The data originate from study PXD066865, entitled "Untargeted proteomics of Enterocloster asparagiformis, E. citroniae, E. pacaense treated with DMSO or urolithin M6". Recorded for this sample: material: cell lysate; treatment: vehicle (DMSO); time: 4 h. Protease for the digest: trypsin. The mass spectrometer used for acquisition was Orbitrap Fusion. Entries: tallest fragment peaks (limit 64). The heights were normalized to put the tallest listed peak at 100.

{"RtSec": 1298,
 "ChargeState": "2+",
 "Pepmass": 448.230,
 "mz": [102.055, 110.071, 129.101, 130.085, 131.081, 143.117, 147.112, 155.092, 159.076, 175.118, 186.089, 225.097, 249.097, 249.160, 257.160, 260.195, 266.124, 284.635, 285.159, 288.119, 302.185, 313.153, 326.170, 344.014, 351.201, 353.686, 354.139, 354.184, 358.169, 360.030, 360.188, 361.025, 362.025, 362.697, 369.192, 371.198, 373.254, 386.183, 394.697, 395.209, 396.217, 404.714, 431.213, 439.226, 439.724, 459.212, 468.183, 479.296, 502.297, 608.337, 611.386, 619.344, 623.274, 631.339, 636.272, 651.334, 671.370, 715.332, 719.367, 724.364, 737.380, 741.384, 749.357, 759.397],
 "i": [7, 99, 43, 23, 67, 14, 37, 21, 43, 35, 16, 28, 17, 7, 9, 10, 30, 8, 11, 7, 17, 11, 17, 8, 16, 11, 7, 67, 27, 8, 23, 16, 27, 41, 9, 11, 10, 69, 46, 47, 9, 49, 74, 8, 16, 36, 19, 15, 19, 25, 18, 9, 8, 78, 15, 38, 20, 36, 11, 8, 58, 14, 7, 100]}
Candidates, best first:
* SAEEKGFK (very high, 99%)
Elemental formula: C39H62N10O14 | Matched intensity: 26% | Bond coverage: 6 of 7 | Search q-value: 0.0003 | Organism: [Clostridium] asparagiforme
Ions assigned: {"imm E": 102.055, "y1-H2O": 129.101, "y1-NH3": 130.085, "a2": 131.081, "y1": 147.112, "b2": 159.076, "b3": 288.119, "y3": 351.201, "y6-H2O²⁺": 360.188, "y6²⁺": 369.192, "y7²⁺": 404.714, "parent-H2O²⁺": 439.226, "y4": 479.296, "y5": 608.337, "y6-H2O": 719.367, "y6": 737.380}
Probable co-eluting peptide: SHENPAIK (2+), giving b2 225.097, y2 260.195, b3 354.139, b4 468.183, b6 636.272, y6 671.370, b7 749.357